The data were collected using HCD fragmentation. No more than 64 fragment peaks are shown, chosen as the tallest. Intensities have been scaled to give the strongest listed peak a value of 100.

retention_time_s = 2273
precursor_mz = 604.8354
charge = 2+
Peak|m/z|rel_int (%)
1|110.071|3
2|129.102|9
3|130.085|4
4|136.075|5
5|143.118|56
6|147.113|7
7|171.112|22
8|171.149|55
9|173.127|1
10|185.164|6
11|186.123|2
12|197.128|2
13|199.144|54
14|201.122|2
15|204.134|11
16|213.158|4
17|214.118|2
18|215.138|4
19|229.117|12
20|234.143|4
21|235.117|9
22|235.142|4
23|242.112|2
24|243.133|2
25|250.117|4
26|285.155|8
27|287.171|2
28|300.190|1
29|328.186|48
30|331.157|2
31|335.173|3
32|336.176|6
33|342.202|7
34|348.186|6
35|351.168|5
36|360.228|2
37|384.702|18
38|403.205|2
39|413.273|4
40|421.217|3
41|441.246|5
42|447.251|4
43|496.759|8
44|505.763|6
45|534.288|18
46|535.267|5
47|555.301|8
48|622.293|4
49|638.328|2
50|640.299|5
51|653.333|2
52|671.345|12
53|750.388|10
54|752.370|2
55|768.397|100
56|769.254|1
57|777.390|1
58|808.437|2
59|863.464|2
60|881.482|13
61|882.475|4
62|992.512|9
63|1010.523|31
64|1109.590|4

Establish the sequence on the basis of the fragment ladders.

The 2+ precursor ion, m/z 604.8354, has neutral mass 1207.656 Da.

y fragments, read from the C-terminus, starting with one water and one proton (19.018):
y1 147.113: +128.095 = K
y2 234.143: +87.030 = S
y3 348.186: +114.043 = N
y4 447.251: +99.065 = V
y5 534.288: +87.037 = S
y6 671.345: +137.057 = H
y7 768.397: +97.052 = P
y8 881.482: +113.085 = L/I
y9 1010.523: +129.041 = E
y10 1109.590: +99.067 = V
The gap from the last y ion to the whole peptide (MH+) is 99.07, which corresponds to V

b ladder from the N-terminus, baseline proton = 1.007:
b2 199.144: +198.137 = possibly V + V
b3 328.186: +129.042 = E

Result: VVELPHSVNSK, 1207.656 Da (calculated). Note that the steps do not separate L from I.

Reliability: 99%
Labelled peaks: 147.113 = y1 | 234.143 = y2 | 348.186 = y3 | 447.251 = y4 | 534.288 = y5 | 671.345 = y6 | 336.176 = y6++ | 768.397 = y7 | 384.702 = y7++ | 881.482 = y8 | 441.246 = y8++ | 1010.523 = y9 | 505.763 = y9++ | 1109.590 = y10 | 555.301 = y10++ | 199.144 = b2 | 328.186 = b3 | 129.102 = y1-H2O | 130.085 = y1-NH3 | 331.157 = y3-NH3 | 653.333 = y6-H2O | 750.388 = y7-H2O | 863.464 = y8-H2O | 992.512 = y9-H2O | 496.759 = y9-H2O++ | 171.149 = a2 | 300.190 = a3 | 186.123 = internal VN-CO | 201.122 = internal VE-CO | 214.118 = internal VN | 215.138 = internal EL-CO | 229.117 = internal VE | 235.117 = internal PH | 243.133 = internal EL | 342.202 = internal VEL | 421.217 = internal PHSV | 622.293 = internal PHSVNS | 110.071 = imm(H)